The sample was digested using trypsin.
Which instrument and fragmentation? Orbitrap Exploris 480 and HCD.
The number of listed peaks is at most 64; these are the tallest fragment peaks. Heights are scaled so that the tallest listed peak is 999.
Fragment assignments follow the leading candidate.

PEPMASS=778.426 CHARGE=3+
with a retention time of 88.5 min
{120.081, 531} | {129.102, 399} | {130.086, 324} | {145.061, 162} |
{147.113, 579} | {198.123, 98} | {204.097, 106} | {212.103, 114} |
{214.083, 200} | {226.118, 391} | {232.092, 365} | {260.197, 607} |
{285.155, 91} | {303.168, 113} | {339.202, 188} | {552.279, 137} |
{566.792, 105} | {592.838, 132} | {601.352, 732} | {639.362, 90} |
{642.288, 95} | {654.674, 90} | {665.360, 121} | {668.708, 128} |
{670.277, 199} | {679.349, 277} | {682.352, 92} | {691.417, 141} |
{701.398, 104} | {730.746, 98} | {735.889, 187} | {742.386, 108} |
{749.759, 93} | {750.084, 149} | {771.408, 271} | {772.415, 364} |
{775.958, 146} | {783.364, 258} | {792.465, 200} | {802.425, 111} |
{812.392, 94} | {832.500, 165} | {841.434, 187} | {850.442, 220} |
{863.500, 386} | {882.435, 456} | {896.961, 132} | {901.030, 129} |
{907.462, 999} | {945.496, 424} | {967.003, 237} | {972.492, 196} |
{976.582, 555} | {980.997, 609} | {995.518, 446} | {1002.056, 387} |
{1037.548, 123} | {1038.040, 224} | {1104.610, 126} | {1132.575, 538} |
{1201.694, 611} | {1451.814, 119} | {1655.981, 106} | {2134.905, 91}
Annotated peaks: 120.081 (F immonium) | 129.102 (y1-H2O+) | 130.086 (y1-NH3+) | 145.061 (b2+) | 147.113 (y1+) | 198.123 (internal-PQ-CO) | 204.097 (a3+) | 214.083 (b3-H2O+) | 226.118 (internal-PQ) | 232.092 (b3+) | 260.197 (y2+) | 339.202 (internal-PQL) | 566.792 (b11++) | 592.838 (y11-NH3++) | 601.352 (y11++) | 642.288 (a7+) | 670.277 (b7+) | 679.349 (b13++) | 691.417 (y6+) | 701.398 (y19+++) | 735.889 (b14++) | 771.408 (b15++) | 772.415 (parent-H2O+++) | 775.958 (y14++) | 783.364 (b8+) | 792.465 (y7+) | 832.500 (y15++) | 841.434 (b17-H2O++) | 850.442 (b17++) | 863.500 (y8+) | 882.435 (b9+) | 901.030 (y16++) | 907.462 (b18++) | 972.492 (b19-NH3++) | 976.582 (y9+) | 980.997 (b19++) | 995.518 (b10+) | 1002.056 (y18++) | 1037.548 (b20++) | 1132.575 (b11+) | 1201.694 (y11+)
Possible sequences:
#1 SGSVSDHLVLHPQLATGNFIIK, almost certain, 99%
Modifications: none; Formula: C105H169N29O31; Calculated mass: 2332.2539 Da; Share of listed intensity explained: 81%; Cleavages seen: 18 of 21; Measured neutral mass: 2332.256 Da; Termini: one end was not made by the enzyme; Residues the ladder does not order: S1-G2, S5-D6, P12-Q13